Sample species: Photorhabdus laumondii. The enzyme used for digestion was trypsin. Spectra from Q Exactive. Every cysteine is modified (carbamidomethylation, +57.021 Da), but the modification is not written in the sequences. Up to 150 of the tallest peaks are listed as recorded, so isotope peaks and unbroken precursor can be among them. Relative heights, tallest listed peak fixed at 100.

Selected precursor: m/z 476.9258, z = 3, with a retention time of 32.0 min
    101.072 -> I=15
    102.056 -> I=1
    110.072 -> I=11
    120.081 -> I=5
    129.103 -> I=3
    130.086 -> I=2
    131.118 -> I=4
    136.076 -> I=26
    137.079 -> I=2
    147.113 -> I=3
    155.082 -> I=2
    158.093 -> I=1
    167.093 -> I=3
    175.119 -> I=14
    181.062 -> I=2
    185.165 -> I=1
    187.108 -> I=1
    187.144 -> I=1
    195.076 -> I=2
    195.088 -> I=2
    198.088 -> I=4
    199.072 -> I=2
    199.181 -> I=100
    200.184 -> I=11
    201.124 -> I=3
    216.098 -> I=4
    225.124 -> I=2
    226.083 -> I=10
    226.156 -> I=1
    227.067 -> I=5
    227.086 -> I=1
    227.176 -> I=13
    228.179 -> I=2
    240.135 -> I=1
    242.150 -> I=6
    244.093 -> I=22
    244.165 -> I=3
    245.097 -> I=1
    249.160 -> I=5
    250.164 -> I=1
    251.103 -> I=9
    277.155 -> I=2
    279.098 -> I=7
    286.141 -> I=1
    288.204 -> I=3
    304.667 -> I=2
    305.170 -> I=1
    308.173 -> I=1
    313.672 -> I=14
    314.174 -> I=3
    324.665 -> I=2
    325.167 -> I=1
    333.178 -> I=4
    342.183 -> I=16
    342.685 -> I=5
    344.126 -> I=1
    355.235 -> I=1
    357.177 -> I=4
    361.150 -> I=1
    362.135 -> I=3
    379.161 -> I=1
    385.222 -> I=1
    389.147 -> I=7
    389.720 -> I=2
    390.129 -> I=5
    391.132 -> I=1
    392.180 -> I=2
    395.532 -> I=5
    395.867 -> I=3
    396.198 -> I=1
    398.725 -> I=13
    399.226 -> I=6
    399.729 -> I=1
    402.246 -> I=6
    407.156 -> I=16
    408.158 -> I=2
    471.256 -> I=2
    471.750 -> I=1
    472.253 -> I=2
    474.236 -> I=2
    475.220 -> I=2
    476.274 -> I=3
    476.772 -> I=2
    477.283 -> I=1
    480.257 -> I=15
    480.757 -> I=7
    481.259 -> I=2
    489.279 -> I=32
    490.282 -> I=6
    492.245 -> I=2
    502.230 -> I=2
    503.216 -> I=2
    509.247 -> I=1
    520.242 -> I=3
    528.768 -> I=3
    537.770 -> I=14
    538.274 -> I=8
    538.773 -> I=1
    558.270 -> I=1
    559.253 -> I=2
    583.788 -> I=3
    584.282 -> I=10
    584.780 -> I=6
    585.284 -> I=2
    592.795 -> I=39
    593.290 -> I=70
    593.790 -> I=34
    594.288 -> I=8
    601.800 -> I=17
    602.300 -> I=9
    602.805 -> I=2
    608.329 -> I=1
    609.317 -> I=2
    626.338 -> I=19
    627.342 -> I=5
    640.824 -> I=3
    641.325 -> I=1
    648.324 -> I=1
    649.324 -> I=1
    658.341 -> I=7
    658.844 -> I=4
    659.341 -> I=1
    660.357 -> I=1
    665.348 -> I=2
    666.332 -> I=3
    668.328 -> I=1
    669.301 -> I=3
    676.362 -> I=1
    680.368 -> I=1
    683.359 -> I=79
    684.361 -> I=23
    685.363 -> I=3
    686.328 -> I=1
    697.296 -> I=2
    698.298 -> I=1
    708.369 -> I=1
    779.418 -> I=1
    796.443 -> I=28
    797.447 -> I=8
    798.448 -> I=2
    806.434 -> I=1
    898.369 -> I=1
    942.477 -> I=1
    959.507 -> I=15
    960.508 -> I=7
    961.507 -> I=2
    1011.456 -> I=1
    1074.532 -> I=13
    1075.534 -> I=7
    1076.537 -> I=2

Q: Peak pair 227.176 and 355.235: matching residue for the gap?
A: The gap equals 128.059 and corresponds to glutamine (Q), which has a residue mass of 128.059.

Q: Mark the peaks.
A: y(1) 175.119, y(2) 288.204, y(3) 402.246, y(4) 489.279, y(5) 626.338, y(5)²⁺ 313.672, y(6) 683.359, y(6)²⁺ 342.183, y(7) 796.443, y(7)²⁺ 398.725, y(8) 959.507, y(8)²⁺ 480.257, y(9) 1074.532, y(9)²⁺ 537.770, y(10)²⁺ 601.800, y(11)²⁺ 658.341, b(2) 227.176, b(3) 355.235, y(1)-NH3 158.093, y(3)-NH3 385.222, y(4)-NH3 472.253, y(5)-H2O 608.329, y(5)-NH3 609.317, y(5)-H2O²⁺ 304.667, y(6)-H2O 665.348, y(6)-NH3 666.332, y(6)-H2O²⁺ 333.178, y(7)-NH3 779.418, y(7)-H2O²⁺ 389.720, y(8)-NH3 942.477, y(9)-H2O²⁺ 528.768, y(10)-H2O²⁺ 592.795, y(10)-NH3²⁺ 593.290, a(2) 199.181, internal GH-CO 167.093, internal GH 195.088, internal QD-CO 216.098, internal IQ 242.150, internal QD 244.093, internal YL-CO 249.160, internal DY-CO 251.103, internal YL 277.155, internal DY 279.098, internal LGH 308.173, internal IQD 357.177, internal DYL 392.180, internal QDY 407.156, internal IQDY 520.242, Q immonium 101.072, H immonium 110.072, Y immonium 136.076, Y immonium iso1 137.079, a(2) iso1 200.184, b(2) iso1 228.179, internal QD iso1 245.097, internal YL-CO iso1 250.164, y(5)-H2O²⁺ iso1 305.170, y(5)²⁺ iso1 314.174, y(6)²⁺ iso1 342.685, y(7)²⁺ iso1 399.226, y(7)²⁺ iso2 399.729, internal QDY iso1 408.158, y(8)²⁺ iso1 480.757, y(8)²⁺ iso2 481.259, y(4) iso1 490.282, y(9)²⁺ iso1 538.274, y(9)²⁺ iso2 538.773, y(10)-NH3²⁺ iso1 593.790, y(10)-NH3²⁺ iso2 594.288, y(10)²⁺ iso1 602.300, y(10)²⁺ iso2 602.805, y(5) iso1 627.342, y(11)²⁺ iso1 658.844, y(11)²⁺ iso2 659.341, y(6) iso1 684.361, y(6) iso2 685.363, y(7) iso1 797.447, y(7) iso2 798.448, y(8) iso1 960.508, y(8) iso2 961.507, y(9) iso1 1075.534, y(9) iso2 1076.537

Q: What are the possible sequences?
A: LIQDYLGHSNIR [secure]

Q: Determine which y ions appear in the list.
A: y1, y2, y3, y4, y5, y6, y7, y8, y9, y10 and y11.